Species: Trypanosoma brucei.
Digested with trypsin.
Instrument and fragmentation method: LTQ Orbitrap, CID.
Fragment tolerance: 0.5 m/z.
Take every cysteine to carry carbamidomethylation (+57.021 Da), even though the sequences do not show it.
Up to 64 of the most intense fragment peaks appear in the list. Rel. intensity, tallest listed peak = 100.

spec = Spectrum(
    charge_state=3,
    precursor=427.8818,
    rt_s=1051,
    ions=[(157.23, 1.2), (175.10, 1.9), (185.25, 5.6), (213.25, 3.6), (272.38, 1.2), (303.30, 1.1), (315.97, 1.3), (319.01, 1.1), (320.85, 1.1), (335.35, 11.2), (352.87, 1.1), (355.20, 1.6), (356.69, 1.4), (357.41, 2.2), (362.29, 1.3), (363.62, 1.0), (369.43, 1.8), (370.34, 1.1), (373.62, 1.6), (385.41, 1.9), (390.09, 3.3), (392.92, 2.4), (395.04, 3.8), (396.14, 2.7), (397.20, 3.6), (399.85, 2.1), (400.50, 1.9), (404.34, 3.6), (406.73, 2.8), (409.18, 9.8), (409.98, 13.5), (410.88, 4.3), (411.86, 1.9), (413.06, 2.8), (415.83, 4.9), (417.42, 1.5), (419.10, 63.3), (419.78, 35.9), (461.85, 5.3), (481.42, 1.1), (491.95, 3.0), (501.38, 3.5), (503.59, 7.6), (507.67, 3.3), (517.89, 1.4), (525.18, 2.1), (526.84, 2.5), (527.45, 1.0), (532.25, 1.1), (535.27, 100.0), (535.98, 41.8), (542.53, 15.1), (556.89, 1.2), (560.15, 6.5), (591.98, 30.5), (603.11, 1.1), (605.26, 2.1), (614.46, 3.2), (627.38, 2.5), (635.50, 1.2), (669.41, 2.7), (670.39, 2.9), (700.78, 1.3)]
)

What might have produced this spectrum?
1. VIM(+15.99)DRDTYPR | near certain, 99%

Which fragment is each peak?
185.25	a2
213.25	b2
404.34	y6 2+
461.85	y7 2+
535.27	y8 2+
591.98	y9 2+

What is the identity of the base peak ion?
That's y8 2+ at m/z 535.27, in other words the last 8 residues (MDRDTYPR), charge 2+.

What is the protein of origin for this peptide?
Centromere/microtubule binding protein cbf5, putative (Tb10.100.0060, Q38CM1), residues 349 to 358.

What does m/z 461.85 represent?
m/z 461.85 is due to y7 2+, that is, the last 7 residues (DRDTYPR), charge 2+.

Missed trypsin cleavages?
1 altogether: after R5.